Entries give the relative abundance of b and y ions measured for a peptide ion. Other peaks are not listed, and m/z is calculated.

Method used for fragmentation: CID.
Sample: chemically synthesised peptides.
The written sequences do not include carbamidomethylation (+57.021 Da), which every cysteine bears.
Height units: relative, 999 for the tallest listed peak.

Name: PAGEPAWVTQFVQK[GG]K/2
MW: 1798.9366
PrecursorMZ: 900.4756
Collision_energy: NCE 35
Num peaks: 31
355.161 350 b4
389.251 110 y2
452.214 20 b5
496.780 20 y7++
517.309 90 y3
523.251 120 b6
616.378 140 y4
639.354 50 y9++
674.872 20 y10++
709.330 230 b7
723.399 450 y11++
763.446 220 y5
787.920 30 y12++
808.399 300 b8
816.431 130 y13++
827.423 40 b14++
851.949 80 y14++
891.505 140 y6
909.446 30 b9
992.552 649 y7
1037.505 90 b10
1091.621 509 y8
1184.573 70 b11
1277.700 320 y9
1283.642 120 b12
1348.737 50 y10
1411.700 60 b13
1445.790 999 y11
1574.833 10 y12
1631.854 20 y13
1653.838 20 b14

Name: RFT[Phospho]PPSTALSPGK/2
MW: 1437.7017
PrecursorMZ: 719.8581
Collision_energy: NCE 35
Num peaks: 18
286.674 10 y6++
301.187 100 y3
304.177 60 b2
388.219 140 y4
469.710 10 b8++
477.766 10 y10++
485.191 100 b3
501.303 20 y5
569.768 10 b10++
572.340 40 y6
582.244 20 b4
641.808 10 y12++
646.805 20 b12++
673.388 20 y7
954.525 999 y10
1051.497 40 b9
1135.539 10 y11
1138.529 30 b10

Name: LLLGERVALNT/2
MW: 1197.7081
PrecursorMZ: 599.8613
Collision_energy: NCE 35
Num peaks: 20
227.175 449 b2
340.259 188 b3
341.716 29 b6++
347.193 246 y3
397.281 43 b4
418.230 72 y4
426.769 29 b8++
486.777 898 y9++
517.298 174 y5
526.324 203 b5
540.332 14 b10++
543.319 174 y10++
673.399 159 y6
682.425 203 b6
781.493 391 b7
802.442 130 y7
852.530 999 b8
859.463 811 y8
972.547 970 y9
1085.631 29 y10

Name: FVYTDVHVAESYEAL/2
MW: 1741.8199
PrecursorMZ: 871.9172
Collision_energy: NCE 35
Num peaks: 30
332.182 40 y3
410.207 20 b3
495.245 50 y4
511.255 20 b4
581.282 30 b10++
582.277 80 y5
616.793 10 y11++
624.798 30 b11++
626.282 60 b5
706.330 70 b12++
711.320 90 y6
725.350 70 b6
748.849 130 y13++
770.851 669 b13++
782.357 60 y7
798.383 20 y14++
806.370 999 b14++
862.409 60 b7
961.478 120 b8
1018.484 70 y9
1032.515 260 b9
1117.552 60 y10
1161.557 460 b10
1232.579 60 y11
1248.589 220 b11
1333.627 50 y12
1411.653 160 b12
1496.690 50 y13
1540.695 110 b13
1611.733 10 b14

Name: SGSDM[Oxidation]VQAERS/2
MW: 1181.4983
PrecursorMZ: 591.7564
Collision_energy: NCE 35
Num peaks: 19
232.093 30 b3
262.151 310 y2
345.182 20 y6++
347.120 60 b4
391.194 350 y3
418.700 60 y7++
462.231 849 y4
476.214 220 y8++
494.155 130 b5
519.730 290 y9++
539.235 999 b10++
548.240 120 y10++
689.358 350 y6
721.282 270 b7
792.319 140 b8
836.393 200 y7
921.362 220 b9
951.420 120 y8
1038.452 60 y9

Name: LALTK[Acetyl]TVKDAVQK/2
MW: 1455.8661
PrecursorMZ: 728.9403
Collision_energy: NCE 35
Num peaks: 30
275.171 130 y2
298.213 40 b3
374.240 100 y3
385.245 100 b7++
399.260 100 b4
445.277 480 y4
449.292 90 b8++
506.806 110 b9++
529.814 140 y9++
542.324 130 b10++
560.304 290 y5
569.366 100 b5
580.338 430 y10++
591.858 40 b11++
636.880 709 y11++
655.888 80 b12++
670.413 160 b6
672.398 799 y12++
688.399 410 y6
769.482 140 b7
787.467 340 y7
888.515 709 y8
897.577 70 b8
1012.604 629 b9
1058.620 320 y9
1083.641 340 b10
1159.668 280 y10
1182.709 659 b11
1272.752 50 y11
1310.768 999 b12

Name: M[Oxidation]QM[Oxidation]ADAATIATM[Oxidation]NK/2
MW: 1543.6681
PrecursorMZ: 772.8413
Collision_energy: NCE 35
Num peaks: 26
261.156 40 y2
276.101 100 b2
408.191 110 y3
423.137 130 b3
494.174 110 b4
509.239 490 y4
580.276 999 y5
609.201 200 b5
635.294 30 y12++
680.238 150 b6
693.360 310 y6
699.324 40 y13++
751.275 220 b7
794.408 500 y7
852.323 120 b8
865.445 440 y8
936.482 360 y9
965.407 270 b9
1036.444 160 b10
1051.509 380 y10
1122.546 400 y11
1137.491 60 b11
1269.581 330 y12
1284.527 30 b12
1397.640 10 y13
1398.570 20 b13

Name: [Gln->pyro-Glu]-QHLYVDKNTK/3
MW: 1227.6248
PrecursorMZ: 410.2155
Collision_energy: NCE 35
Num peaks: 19
147.113 30 y1
245.653 100 y4++
248.160 30 y2
249.098 709 b2
263.126 30 b4++
303.166 80 y5++
352.701 160 y6++
362.182 480 b3
434.232 999 y7++
490.298 509 y4
491.243 450 b8++
525.246 230 b4
541.767 100 b9++
559.304 10 y9++
605.325 230 y5
624.314 80 b5
704.394 110 y6
739.341 100 b6
867.457 20 y7

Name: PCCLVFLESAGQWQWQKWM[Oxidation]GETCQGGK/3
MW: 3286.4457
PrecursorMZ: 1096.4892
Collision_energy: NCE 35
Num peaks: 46
389.214 10 y4
390.171 10 y7++
418.121 70 b3
531.205 110 b4
549.245 30 y5
630.274 120 b5
649.287 30 y11++
650.293 50 y6
777.342 100 b6
779.335 20 y7
806.356 70 y13++
836.357 110 y8
870.385 40 y14++
890.426 100 b7
963.425 120 y15++
983.392 70 y9
1019.469 110 b8
1027.454 40 y16++
1055.965 350 y17++
1059.998 60 b17++
1106.501 30 b9
1134.999 330 y19++
1153.038 10 b18++
1169.471 100 y10
1177.538 40 b10
1199.521 320 y20++
1226.555 20 b19++
1234.559 20 b11
1256.063 330 y21++
1297.566 220 y11
1319.587 50 b21++
1329.597 999 y22++
1362.618 50 b12
1370.111 20 b22++
1379.131 350 y23++
1425.625 40 y12
1435.673 140 y24++
1514.156 10 b24++
1515.688 310 y25++
1548.697 30 b13
1595.704 60 y26++
1611.704 20 y13
1676.756 30 b14
1739.763 10 y14
1862.835 10 b15
1990.894 10 b16

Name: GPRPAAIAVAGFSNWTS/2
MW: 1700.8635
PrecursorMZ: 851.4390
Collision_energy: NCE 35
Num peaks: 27
311.183 44 b3
393.177 22 y3
479.272 22 b5
550.310 67 b6
554.817 22 b12++
594.252 67 y5
598.333 44 b13++
655.354 44 b14++
663.394 333 b7
734.431 333 b8
741.320 888 y6
748.394 577 b15++
774.402 22 y15++
798.342 777 y7
822.928 488 y16++
833.499 999 b9
869.379 244 y8
904.536 488 b10
961.558 289 b11
968.447 111 y9
1039.484 133 y10
1108.626 377 b12
1152.568 44 y11
1195.658 89 b13
1223.605 22 y12
1309.701 111 b14
1391.695 44 y14

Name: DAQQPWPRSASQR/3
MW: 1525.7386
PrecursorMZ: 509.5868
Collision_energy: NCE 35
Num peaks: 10
187.071 40 b2
315.130 70 b3
401.220 130 y7++
443.188 130 b4
494.260 30 y8++
542.786 999 y9++
569.275 10 b10++
606.815 260 y10++
670.845 240 y11++
726.321 20 b6

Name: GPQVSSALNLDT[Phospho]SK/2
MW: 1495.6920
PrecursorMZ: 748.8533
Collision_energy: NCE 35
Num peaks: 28
234.145 50 y2
283.140 150 b3
382.208 300 b4
415.159 160 y3
435.702 30 y7++
469.241 180 b5
471.221 20 y8++
530.186 180 y4
556.273 150 b6
558.253 30 y10++
607.787 50 y11++
627.310 230 b7
643.270 250 y5
671.816 70 y12++
720.343 110 y13++
740.394 460 b8
757.313 320 y6
854.437 100 b9
870.397 470 y7
941.434 390 y8
967.521 80 b10
1028.466 599 y9
1082.548 190 b11
1115.498 999 y10
1214.566 410 y11
1263.562 30 b12
1342.625 20 y12
1350.594 20 b13

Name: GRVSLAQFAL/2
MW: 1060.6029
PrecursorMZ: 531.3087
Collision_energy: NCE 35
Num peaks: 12
203.139 50 y2
350.207 70 y3
400.230 20 b4
430.243 110 b8++
465.761 999 b9++
478.266 40 y4
513.314 110 b5
549.303 20 y5
584.352 50 b6
712.410 120 b7
859.478 120 b8
930.516 50 b9

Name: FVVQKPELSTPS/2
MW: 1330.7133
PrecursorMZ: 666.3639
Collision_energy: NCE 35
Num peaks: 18
203.103 210 y2
247.144 70 b2
304.150 60 y3
346.213 40 b3
391.182 10 y4
474.271 60 b4
543.295 190 y10++
565.316 50 b10++
602.366 90 b5
613.843 70 b11++
730.362 130 y7
828.461 20 b7
858.457 150 y8
941.545 110 b8
986.515 90 y9
1028.578 140 b9
1085.584 150 y10
1129.625 999 b10